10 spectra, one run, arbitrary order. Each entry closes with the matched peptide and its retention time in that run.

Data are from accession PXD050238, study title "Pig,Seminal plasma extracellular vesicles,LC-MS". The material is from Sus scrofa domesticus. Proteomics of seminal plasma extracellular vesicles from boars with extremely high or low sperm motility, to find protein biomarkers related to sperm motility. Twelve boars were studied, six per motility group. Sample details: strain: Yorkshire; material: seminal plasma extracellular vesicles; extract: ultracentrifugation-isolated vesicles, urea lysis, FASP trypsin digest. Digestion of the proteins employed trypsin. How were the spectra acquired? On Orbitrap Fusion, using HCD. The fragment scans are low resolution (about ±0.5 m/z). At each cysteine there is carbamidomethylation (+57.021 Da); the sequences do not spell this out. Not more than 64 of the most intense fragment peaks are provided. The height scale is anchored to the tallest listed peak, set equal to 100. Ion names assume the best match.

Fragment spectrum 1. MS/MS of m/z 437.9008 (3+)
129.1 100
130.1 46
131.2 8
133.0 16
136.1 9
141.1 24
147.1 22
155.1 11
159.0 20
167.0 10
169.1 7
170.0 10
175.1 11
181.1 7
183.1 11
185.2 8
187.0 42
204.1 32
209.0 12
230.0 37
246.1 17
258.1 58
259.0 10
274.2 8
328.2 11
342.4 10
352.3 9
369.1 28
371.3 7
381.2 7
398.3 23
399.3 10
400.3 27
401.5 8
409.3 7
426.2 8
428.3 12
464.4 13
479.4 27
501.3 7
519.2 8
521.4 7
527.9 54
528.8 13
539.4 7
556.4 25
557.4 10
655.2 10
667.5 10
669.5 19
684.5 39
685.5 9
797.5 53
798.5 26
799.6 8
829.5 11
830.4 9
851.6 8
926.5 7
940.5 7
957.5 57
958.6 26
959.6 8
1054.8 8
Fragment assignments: 147.1 [y(1) +K], 204.1 [y(2) +G], 400.3 [y(4) +PV], 556.4 [y(5) +R], 684.5 [y(6) +Q], 797.5 [y(7) +L], 957.5 [y(8) +C], 479.4 [y(8) 2+], 1054.8 [y(9) +P], 527.9 [y(9) 2+], 352.3 [y(9) 3+], 129.1 [b(2) +AG], 258.1 [b(3) +E], 539.4 [y(5)-NH3], 940.5 [y(8)-NH3], 230.0 [a(3)], 401.5 [y(4) 13C], 557.4 [y(5) 13C], 685.5 [y(6) 13C], 798.5 [y(7) 13C], 958.6 [y(8) 13C]
Ranked matches:
#1 AGEPCLQRPVGK | high, 99%
Eluted at 14.2 min

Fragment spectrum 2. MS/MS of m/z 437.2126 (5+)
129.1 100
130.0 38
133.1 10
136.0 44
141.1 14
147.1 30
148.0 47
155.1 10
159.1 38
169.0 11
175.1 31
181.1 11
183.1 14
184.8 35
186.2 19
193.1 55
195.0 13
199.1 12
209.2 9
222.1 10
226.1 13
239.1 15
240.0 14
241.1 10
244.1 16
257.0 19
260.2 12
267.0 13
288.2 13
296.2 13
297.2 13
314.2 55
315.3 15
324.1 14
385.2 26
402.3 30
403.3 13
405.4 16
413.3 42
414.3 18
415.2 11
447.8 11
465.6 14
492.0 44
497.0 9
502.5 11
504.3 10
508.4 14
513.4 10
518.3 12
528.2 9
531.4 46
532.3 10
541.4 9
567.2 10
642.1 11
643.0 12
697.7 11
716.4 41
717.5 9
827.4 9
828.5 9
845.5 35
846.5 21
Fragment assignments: 175.1 [y(1) +R], 288.2 [y(2) +I], 402.3 [y(3) +N], 531.4 [y(4) +E], 716.4 [y(6) +GK], 845.5 [y(7) +E], 492.0 [y(8) 2+ +H], 642.1 [y(10) 2+ +NW], 186.2 [b(2) +KG], 129.1 [b(3) 2+ +A], 314.2 [b(4) +G], 413.3 [b(5) +V], 528.2 [b(6) +D], 827.4 [y(7)-H2O], 296.2 [b(4)-H2O], 297.2 [b(4)-NH3], 159.1 [immonium W], 532.3 [y(4) 13C], 717.5 [y(6) 13C], 846.5 [y(7) 13C]
Ranked matches:
#1 KGAGVDDQENWHEGKENIR | high, 99%
Eluted at 13.4 min

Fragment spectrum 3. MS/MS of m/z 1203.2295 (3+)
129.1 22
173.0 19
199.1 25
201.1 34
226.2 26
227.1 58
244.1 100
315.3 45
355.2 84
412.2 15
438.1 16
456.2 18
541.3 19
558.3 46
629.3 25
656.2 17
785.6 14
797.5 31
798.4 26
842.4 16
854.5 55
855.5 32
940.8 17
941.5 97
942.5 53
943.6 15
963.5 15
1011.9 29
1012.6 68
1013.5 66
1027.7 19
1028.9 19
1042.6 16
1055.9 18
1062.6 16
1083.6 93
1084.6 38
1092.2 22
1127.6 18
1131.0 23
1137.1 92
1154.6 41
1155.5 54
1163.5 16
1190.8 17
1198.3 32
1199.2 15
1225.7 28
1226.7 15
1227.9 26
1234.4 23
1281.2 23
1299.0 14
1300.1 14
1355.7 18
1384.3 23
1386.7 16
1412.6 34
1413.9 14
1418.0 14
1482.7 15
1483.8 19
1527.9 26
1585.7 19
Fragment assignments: 244.1 [y(2) +PK], 315.3 [y(3) +A], 558.3 [y(6) +GGE], 629.3 [y(7) +A], 797.5 [y(9) +PA], 854.5 [y(10) +G], 941.5 [y(11) +S], 1012.6 [y(12) +A], 1083.6 [y(13) +A], 1154.6 [y(14) +A], 1225.7 [y(15) +A], 1482.7 [y(17) +QE], 1062.6 [y(23) 2+], 1412.6 [y(30) 2+], 201.1 [b(2) +AE], 656.2 [b(6)], 842.4 [b(8) +EG], 1355.7 [b(13)], 1585.7 [b(15) +ET], 1227.9 [b(23) 2+], 1299.0 [b(25) 2+ +AA], 129.1 [y(1)-H2O], 226.2 [y(2)-H2O], 227.1 [y(2)-NH3], 541.3 [y(6)-NH3], 963.5 [y(21) 2+ or b(18) 2+], 855.5 [y(10) 13C], 942.5 [y(11) 13C], 1084.6 [y(13) 13C], 1226.7 [y(15) 13C]
Ranked matches:
#1 AEPEQTEGAEGKQETPKDAEQEAAAASGPAAGGEAPK | high, 99%
Eluted at 21.8 min

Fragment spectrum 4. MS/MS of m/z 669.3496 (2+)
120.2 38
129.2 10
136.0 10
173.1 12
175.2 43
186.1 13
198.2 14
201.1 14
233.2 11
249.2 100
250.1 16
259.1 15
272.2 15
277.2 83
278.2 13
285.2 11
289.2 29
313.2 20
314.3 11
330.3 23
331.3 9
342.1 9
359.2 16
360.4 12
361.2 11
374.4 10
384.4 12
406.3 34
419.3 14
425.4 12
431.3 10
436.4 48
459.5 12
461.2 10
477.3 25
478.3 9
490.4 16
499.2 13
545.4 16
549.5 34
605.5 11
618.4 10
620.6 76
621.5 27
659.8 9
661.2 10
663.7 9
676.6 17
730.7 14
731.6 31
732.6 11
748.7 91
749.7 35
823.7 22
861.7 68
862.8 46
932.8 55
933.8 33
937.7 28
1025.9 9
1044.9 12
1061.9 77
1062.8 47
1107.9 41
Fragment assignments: 175.2 [y(1) +R], 289.2 [y(2) +N], 436.4 [y(3) +F], 549.5 [y(4) +I], 620.6 [y(5) +A], 748.7 [y(6) +Q], 861.7 [y(7) +L], 431.3 [y(7) 2+], 932.8 [y(8) +A], 1061.9 [y(9) +E], 277.2 [b(2) +FE], 406.3 [b(3) +E], 477.3 [b(4) +A], 272.2 [y(2)-NH3], 419.3 [y(3)-NH3], 459.5 [b(4)-H2O], 249.2 [a(2)], 478.3 [b(4) 13C], 621.5 [y(5) 13C], 749.7 [y(6) 13C], 862.8 [y(7) 13C], 933.8 [y(8) 13C], 1062.8 [y(9) 13C]
Ranked matches:
#1 FEEALQAIFNR | high, 99%
Eluted at 61.3 min

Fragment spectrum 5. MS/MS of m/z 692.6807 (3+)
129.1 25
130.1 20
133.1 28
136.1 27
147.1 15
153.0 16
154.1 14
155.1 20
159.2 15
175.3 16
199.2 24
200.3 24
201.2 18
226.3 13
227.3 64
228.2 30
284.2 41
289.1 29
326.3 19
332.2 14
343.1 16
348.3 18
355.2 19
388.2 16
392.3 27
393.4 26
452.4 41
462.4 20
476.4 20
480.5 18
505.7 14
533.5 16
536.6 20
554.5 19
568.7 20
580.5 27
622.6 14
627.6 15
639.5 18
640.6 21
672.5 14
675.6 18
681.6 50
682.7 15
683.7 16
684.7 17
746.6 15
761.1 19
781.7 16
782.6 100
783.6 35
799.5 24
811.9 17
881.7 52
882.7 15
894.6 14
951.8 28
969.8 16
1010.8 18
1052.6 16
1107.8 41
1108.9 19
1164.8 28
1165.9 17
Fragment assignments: 175.3 [y(1) +R], 452.4 [y(4) +YGG], 580.5 [y(5) +Q], 681.6 [y(6) +T], 782.6 [y(7) +T], 881.7 [y(8) +V], 1010.8 [y(9) +E], 1107.8 [y(10) +P], 554.5 [y(10) 2+], 1164.8 [y(11) +G], 226.3 [b(2) +QP], 799.5 [b(8)], 969.8 [b(10) +LG], 951.8 [b(19) 2+], 480.5 [b(5)-NH3], 639.5 [b(7) or y(12) 2+], 894.6 [b(9)-H2O or b(17) 2+], 682.7 [y(6) 13C], 783.6 [y(7) 13C], 882.7 [y(8) 13C], 1108.9 [y(10) 13C], 1165.9 [y(11) 13C]
Ranked matches:
#1 QPALSAACLGPEVTTQYGGR | high, 99%
Eluted at 46.1 min

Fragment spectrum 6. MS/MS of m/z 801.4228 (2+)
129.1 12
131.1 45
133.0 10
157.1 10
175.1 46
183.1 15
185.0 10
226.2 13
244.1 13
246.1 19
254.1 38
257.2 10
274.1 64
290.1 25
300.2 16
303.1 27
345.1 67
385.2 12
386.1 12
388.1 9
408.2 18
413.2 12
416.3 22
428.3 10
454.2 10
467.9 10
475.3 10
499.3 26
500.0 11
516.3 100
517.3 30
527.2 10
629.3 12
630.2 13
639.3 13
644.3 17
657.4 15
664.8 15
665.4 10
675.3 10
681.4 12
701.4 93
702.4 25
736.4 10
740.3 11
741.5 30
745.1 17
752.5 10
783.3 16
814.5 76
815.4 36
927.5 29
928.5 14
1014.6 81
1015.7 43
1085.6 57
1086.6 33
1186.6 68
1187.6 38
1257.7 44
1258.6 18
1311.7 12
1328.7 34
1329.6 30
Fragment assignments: 175.1 [y(1) +R], 290.1 [y(2) +D], 516.3 [y(4) +PE], 644.3 [y(5) +K], 701.4 [y(6) +G], 814.5 [y(7) +L], 927.5 [y(8) +I], 1014.6 [y(9) +S], 1085.6 [y(10) +A], 1186.6 [y(11) +T], 1257.7 [y(12) +A], 629.3 [y(12) 2+], 1328.7 [y(13) +A], 664.8 [y(13) 2+], 745.1 [y(14) 2+ +C], 274.1 [b(2) +LC], 345.1 [b(3) +A], 416.3 [b(4) +A], 675.3 [b(7) +TAS], 157.1 [y(1)-H2O], 499.3 [b(5)-H2O], 246.1 [a(2)], 388.1 [a(4)], 702.4 [y(6) 13C], 815.4 [y(7) 13C], 928.5 [y(8) 13C], 1015.7 [y(9) 13C], 1187.6 [y(11) 13C], 1258.6 [y(12) 13C], 1329.6 [y(13) 13C]
Ranked matches:
#1 LCAATASILGKPEDR | high, 99%
Eluted at 29.6 min

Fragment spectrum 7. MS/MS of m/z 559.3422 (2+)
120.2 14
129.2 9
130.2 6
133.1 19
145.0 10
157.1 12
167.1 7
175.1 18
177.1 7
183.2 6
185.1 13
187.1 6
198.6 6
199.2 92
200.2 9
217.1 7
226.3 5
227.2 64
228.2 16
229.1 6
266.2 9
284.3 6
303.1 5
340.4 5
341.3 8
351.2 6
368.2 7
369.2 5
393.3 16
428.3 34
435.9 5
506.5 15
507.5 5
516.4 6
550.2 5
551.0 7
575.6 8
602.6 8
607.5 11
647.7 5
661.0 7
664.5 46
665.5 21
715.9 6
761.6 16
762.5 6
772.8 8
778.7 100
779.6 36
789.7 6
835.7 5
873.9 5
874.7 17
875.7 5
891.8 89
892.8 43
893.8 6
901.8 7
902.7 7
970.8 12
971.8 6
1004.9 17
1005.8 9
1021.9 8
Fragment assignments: 175.1 [y(1) +R], 393.3 [y(3) +FA], 506.5 [y(4) +I], 607.5 [y(5) +T], 664.5 [y(6) +G], 778.7 [y(7) +N], 891.8 [y(8) +I], 1004.9 [y(9) +L], 227.2 [b(2) +IL], 340.4 [b(3) +I], 157.1 [y(1)-H2O], 761.6 [y(7)-NH3], 874.7 [y(8)-NH3], 199.2 [a(2)], 120.2 [immonium F], 507.5 [y(4) 13C], 665.5 [y(6) 13C], 762.5 [y(7)-NH3 13C], 779.6 [y(7) 13C], 875.7 [y(8)-NH3 13C], 892.8 [y(8) 13C], 1005.8 [y(9) 13C]
Ranked matches:
#1 ILINGTIFAR | high, 99%
Eluted at 55.1 min

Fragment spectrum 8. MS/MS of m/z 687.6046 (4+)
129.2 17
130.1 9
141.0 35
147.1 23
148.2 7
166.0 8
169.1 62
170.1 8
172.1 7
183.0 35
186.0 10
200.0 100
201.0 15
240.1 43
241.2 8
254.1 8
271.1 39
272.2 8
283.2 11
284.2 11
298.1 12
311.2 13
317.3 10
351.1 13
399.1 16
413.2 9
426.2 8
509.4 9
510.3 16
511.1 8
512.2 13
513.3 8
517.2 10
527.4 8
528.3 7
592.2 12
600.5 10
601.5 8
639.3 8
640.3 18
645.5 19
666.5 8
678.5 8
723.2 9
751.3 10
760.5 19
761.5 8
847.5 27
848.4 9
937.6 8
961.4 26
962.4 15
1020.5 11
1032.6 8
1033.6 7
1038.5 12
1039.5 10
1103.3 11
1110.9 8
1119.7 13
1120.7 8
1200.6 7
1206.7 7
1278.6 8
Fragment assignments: 147.1 [y(1) +K], 317.3 [y(3) +AV], 517.2 [y(5) +TV], 645.5 [y(6) +Q], 760.5 [y(7) +D], 847.5 [y(8) +S], 961.4 [y(9) +N], 1032.6 [y(10) +A], 1103.3 [y(11) +A], 1200.6 [y(12) +P], 751.3 [y(15) 2+ +AET], 1119.7 [y(22) 2+], 200.0 [b(2) +AQ], 271.1 [b(3) +A], 510.3 [b(6) +PAA], 678.5 [b(8) +PA], 129.2 [y(1)-H2O], 1110.9 [y(22)-H2O 2+], 183.0 [b(2)-NH3], 254.1 [b(3)-NH3], 351.1 [b(4)-NH3], 172.1 [a(2)], 761.5 [y(7) 13C], 848.4 [y(8) 13C], 962.4 [y(9) 13C]
Ranked matches:
#1 AQAPAAPADEVKPAETPAANSDQTVAVK | high, 99%
Eluted at 26.8 min

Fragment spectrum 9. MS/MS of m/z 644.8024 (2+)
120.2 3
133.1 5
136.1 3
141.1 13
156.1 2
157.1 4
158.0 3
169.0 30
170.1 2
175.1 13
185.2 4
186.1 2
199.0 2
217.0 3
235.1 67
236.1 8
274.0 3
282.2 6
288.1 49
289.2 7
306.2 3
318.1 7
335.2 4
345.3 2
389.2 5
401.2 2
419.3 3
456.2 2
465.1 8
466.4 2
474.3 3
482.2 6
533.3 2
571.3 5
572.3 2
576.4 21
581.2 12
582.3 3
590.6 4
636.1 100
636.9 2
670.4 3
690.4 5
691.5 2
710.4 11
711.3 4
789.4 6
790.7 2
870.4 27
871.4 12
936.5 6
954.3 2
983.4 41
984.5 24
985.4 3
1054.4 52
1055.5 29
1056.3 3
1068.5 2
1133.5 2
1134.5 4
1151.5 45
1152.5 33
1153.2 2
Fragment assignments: 175.1 [y(1) +R], 335.2 [y(2) +C], 482.2 [y(3) +F], 581.2 [y(4) +V], 710.4 [y(5) +E], 870.4 [y(6) +C], 983.4 [y(7) +L], 1054.4 [y(8) +A], 1151.5 [y(9) +P], 576.4 [y(9) 2+], 235.1 [b(2) +HP], 306.2 [b(3) +A], 419.3 [b(4) +L], 157.1 [y(1)-H2O], 318.1 [y(2)-NH3], 465.1 [y(3)-NH3], 1133.5 [y(9)-H2O], 1134.5 [y(9)-NH3], 217.0 [b(2)-H2O], 288.1 [b(3)-H2O], 401.2 [b(4)-H2O], 690.4 [b(6)-H2O], 789.4 [b(7)-H2O], 936.5 [b(8)-H2O], 636.1 [p-H2O 2+], 120.2 [immonium F], 582.3 [y(4) 13C], 691.5 [b(6)-H2O 13C], 711.3 [y(5) 13C], 871.4 [y(6) 13C], 984.5 [y(7) 13C], 1055.5 [y(8) 13C], 1152.5 [y(9) 13C]
Ranked matches:
#1 HPALCEVFCR | high, 99%
Eluted at 30.6 min

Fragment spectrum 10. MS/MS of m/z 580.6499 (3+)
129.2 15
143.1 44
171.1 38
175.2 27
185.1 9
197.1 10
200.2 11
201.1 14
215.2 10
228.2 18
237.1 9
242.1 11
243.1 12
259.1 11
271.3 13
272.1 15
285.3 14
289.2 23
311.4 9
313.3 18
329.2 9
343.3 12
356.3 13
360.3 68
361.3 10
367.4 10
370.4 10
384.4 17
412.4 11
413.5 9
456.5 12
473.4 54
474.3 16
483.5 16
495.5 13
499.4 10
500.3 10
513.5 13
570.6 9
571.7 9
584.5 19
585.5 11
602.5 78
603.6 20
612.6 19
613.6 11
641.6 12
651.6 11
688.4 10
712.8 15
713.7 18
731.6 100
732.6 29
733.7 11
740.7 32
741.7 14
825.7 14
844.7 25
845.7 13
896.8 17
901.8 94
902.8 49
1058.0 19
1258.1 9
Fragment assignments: 175.2 [y(1) +R], 289.2 [y(2) +N], 360.3 [y(3) +A], 473.4 [y(4) +I], 602.5 [y(5) +E], 731.6 [y(6) +E], 844.7 [y(7) +L], 901.8 [y(8) +G], 171.1 [b(2) +VA], 228.2 [b(3) +G], 412.4 [b(5) +AL], 483.5 [b(6) +A], 612.6 [b(7) +E], 740.7 [b(9) +AG], 896.8 [b(11) +VG], 343.3 [y(3)-NH3], 456.5 [y(4)-NH3], 143.1 [a(2)], 384.4 [a(5)], 271.3 [y(2)-H2O or a(4)], 584.5 [y(5)-H2O or a(7)], 361.3 [y(3) 13C], 474.3 [y(4) 13C], 603.6 [y(5) 13C], 732.6 [y(6) 13C], 741.7 [b(9) 13C], 845.7 [y(7) 13C], 902.8 [y(8) 13C]
Ranked matches:
#1 VAGALAEAGVGLEEIANR | high, 99%
Eluted at 60.8 min